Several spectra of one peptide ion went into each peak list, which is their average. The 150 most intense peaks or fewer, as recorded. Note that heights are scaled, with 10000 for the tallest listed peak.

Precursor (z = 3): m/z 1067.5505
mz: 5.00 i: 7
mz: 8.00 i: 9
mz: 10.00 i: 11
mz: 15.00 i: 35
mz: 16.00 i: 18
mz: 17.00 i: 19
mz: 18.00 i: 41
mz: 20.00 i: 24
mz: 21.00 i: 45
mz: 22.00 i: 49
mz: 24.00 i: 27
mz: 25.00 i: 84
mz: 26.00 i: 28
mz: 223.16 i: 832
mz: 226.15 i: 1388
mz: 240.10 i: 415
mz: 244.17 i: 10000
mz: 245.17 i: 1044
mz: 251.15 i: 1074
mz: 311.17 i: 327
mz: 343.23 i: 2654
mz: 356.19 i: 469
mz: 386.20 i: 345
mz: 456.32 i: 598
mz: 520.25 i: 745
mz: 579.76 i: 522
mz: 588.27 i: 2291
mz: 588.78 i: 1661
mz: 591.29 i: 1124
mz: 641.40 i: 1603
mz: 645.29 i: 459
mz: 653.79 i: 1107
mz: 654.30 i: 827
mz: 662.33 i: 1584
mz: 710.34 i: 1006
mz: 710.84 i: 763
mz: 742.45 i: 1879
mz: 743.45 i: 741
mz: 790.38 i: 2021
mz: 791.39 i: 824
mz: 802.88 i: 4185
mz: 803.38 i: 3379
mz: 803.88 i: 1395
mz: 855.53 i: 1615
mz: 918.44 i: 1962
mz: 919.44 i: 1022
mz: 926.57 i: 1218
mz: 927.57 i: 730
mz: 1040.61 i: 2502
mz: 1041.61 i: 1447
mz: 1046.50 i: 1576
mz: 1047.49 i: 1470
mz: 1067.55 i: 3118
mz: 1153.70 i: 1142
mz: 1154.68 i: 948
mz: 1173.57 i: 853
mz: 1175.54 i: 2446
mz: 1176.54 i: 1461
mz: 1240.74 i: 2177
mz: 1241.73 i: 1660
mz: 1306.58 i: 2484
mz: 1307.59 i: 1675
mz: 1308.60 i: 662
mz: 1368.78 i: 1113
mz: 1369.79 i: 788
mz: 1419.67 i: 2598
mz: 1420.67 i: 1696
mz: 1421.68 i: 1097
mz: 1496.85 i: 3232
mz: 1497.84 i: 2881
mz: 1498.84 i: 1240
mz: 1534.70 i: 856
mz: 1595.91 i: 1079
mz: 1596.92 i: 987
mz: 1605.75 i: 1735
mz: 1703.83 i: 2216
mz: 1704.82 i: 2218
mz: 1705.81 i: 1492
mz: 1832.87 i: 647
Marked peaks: 244.17 y2 | 343.23 y3 | 456.32 y4 | 641.40 y6 | 742.45 y7 | 855.53 y8 | 926.57 y9 | 1040.61 y10 | 1153.70 y11 | 1240.74 y12 | 1368.78 y13 | 1496.85 y15 | 1595.91 y16 | 251.15 b2 | 520.25 b5 | 591.29 b6 | 662.33 b7 | 790.38 b8 | 918.44 b9 | 1046.50 b10 | 1175.54 b11 | 588.27 b11++ | 1306.58 b12 | 653.79 b12++ | 1419.67 b13 | 710.34 b13++ | 1534.70 b14 | 1832.87 b18 | 1173.57 b23++ | 226.15 y2-H2O | 579.76 b11-NH3++ | 223.16 a2 | 1067.55 p+++ | 356.19 int(VGAQ) | 386.20 int(SLNA) | 245.17 y2 isotope | 588.78 b11++ isotope | 654.30 b12++ isotope | 710.84 b13++ isotope | 743.45 y7 isotope | 791.39 b8 isotope | 919.44 b9 isotope | 927.57 y9 isotope | 1041.61 y10 isotope | 1047.49 b10 isotope | 1154.68 y11 isotope | 1176.54 b11 isotope | 1241.73 y12 isotope | 1307.59 b12 isotope | 1308.60 b12 2nd isotope | 1369.79 y13 isotope | 1420.67 b13 isotope | 1421.68 b13 2nd isotope | 1497.84 y15 isotope | 1498.84 y15 2nd isotope | 1596.92 y16 isotope
Hits:
- HIGPDAAQQQEMLN[+0.9840]AVGAQSLNALTGQIVPK - 0.99
PTMs: deamidation on N14 | Species: Escherichia coli | Order not shown by the fragments: H1-I2, G3-D5, G17-A18, G26-Q27, P30-K31

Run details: The sample was taken from Escherichia coli. Fragmentation technique: HCD.